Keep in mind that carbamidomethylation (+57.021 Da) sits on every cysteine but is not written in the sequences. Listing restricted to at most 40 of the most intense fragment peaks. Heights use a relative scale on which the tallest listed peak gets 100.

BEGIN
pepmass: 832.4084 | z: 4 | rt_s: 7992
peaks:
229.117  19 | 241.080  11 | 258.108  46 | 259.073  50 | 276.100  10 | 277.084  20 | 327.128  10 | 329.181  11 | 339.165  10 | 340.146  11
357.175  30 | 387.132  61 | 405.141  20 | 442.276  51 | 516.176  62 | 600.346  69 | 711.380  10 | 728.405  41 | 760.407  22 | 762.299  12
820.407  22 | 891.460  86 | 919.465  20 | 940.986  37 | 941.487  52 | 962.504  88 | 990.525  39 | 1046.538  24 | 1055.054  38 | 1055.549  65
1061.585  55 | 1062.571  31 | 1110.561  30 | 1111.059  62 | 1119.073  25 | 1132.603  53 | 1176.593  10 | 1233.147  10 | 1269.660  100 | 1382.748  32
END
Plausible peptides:
- EM[+15.9949]QEVETNLQEVVFDHLHAVAYQGTPLGR, 99%
Modified residues: oxidation on M2
Elemental formula: C145H224N40O48S
Bonds covered: 17 of 28
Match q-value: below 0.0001
Precursor neutral mass: 3325.604 Da
Order taken from the database: E1-M2, E4-E6, T7-L9, V13-D15, G24-T25, P26-R29
Fragment ions: y4 (442.276), y6 (600.346), y7 (728.405), y8 (891.460), y9 (962.504), y10 (1061.585), y11 (1132.603), y12 (1269.660), y13 (1382.748), y14(2+) (760.407), y17(2+) (940.986), y18(2+) (990.525), y19(2+) (1055.054), y20(2+) (1119.073), b2 (277.084), b3 (405.141), b6 (762.299), y7-17 (711.380), y19-17(2+) (1046.538), y20-17(2+) (1110.561), b2-18 (259.073), b3-18 (387.132), b4-18 (516.176), internal EV (229.117), internal QE (258.108), internal M[+15.9949]Q (276.100), internal TNL (329.181), internal QEV-18 (339.165), internal QEV (357.175), y17(2+)+i (941.487), y19(2+)+i (1055.549), y20-17(2+)+i (1111.059)

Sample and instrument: Sample origin: Mytilus edulis. Recorded for this sample: material: digestive gland mitochondria; extract: phosphoprotein enrichment; treatment: normoxic control. Protein cleavage by trypsin. The instrument was Q Exactive.